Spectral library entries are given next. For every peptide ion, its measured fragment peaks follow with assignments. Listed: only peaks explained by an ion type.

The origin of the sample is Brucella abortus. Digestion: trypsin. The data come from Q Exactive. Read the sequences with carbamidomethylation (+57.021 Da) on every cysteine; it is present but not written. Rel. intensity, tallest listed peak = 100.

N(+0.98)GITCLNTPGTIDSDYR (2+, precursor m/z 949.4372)
    175.119: 3 "y1"
    262.087: 10 "int TC"
    338.183: 35 "y2"
    387.190: 4 "b4"
    388.167: 3 "int CLN"
    529.211: 11 "b5-18"
    540.242: 9 "y4"
    547.220: 8 "b5"
    632.310: 3 "a6"
    655.273: 4 "y5"
    660.311: 3 "b6"
    768.354: 3 "y6"
    857.382: 3 "b8-18"
    926.428: 8 "y8"
    1023.477: 100 "y9"
    1124.530: 22 "y10"
    1221.537: 11 "y11-17"
    1238.564: 32 "y11"
    1334.624: 3 "y12-17"
    1351.656: 16 "y12"
Assignment confidence: 95%